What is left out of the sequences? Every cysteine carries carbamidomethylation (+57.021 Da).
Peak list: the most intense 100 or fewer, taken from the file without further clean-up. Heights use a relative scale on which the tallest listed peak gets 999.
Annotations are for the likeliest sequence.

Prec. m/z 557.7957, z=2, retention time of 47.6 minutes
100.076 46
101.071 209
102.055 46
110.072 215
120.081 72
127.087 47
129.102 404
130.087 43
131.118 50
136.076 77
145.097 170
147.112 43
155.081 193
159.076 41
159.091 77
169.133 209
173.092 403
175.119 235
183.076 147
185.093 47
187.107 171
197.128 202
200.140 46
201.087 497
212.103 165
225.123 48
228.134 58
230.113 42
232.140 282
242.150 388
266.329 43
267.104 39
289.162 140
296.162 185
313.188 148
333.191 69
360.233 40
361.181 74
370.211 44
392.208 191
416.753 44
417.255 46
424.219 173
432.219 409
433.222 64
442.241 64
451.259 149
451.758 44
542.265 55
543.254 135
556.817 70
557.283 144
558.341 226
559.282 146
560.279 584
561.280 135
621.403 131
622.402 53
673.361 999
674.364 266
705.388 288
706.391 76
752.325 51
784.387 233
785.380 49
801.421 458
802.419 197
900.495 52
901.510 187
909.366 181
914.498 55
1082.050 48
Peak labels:
- y_1, 175.119
- y_2, 232.140
- y_3, 361.181
- y_4, 432.219
- y_5, 560.279
- y_6, 673.361
- y_7, 801.421
- y_8, 914.498
- b_2, 201.087
- y_5-H2O, 542.265
- y_5-NH3, 543.254
- y_7-NH3, 784.387
- y_7-H2O++, 392.208
- b_2-H2O, 183.076
- b_3-H2O, 296.162
- b_4-H2O, 424.219
- a_1, 102.055
- a_2, 173.092
- LQ internal, 242.150
- ALQ internal, 313.188
- Q immonium, 101.071
- y_4 13C, 433.222
- y_5 13C, 561.280
- y_6 13C, 674.364
- y_7 13C, 802.419
Possible sequences:
  EALQLQAEGR, probability 99%
Chemical formula: C46H79N15O17
Monoisotopic mass: 1113.5778 Da
Neutral mass: 1113.577 Da

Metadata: Peptides were generated by digestion with trypsin. How were the spectra acquired? On Q Exactive HF, using HCD.